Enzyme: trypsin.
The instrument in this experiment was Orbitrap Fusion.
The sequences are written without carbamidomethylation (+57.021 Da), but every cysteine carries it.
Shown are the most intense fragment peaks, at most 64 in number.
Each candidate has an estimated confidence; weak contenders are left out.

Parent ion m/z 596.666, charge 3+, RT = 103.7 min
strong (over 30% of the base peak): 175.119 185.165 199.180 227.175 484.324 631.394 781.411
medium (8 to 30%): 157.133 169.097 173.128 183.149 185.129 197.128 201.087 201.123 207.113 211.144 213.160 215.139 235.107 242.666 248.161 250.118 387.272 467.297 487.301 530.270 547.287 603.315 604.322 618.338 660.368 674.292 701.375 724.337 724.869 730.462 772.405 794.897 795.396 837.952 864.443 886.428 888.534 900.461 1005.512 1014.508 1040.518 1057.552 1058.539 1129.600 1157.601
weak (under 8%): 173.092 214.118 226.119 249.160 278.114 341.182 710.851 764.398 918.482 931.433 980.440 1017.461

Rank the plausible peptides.
LLLCREDGTVFPLVR (almost certain)

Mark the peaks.
y_1 = 175.119, y_3 = 387.272, y_4 = 484.324, y_4²⁺ = 242.666, y_5 = 631.394, y_6 = 730.462, y_8 = 888.534, y_12²⁺ = 724.869, y_13²⁺ = 781.411, y_14²⁺ = 837.952, b_2 = 227.175, b_7 = 900.461, b_9 = 1058.539, b_10 = 1157.601, y_4-NH3 = 467.297, y_13-H2O²⁺ = 772.405, b_9-H2O = 1040.518, a_2 = 199.180, a_10 = 1129.600, internal-TV-CO = 173.128, internal-PL-CO = 183.149, internal-LV-CO = 185.165, internal-TV = 201.123, internal-PL = 211.144, internal-LV = 213.160

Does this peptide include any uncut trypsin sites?
Count: 1. Location: after R5.

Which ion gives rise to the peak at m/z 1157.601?
Assignment for m/z 1157.601: b_10, i.e. the first 10 residues (LLLCREDGTV), charge 1+.

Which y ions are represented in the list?
y1, y3, y4, y5, y6, y8, y12, y13 and y14.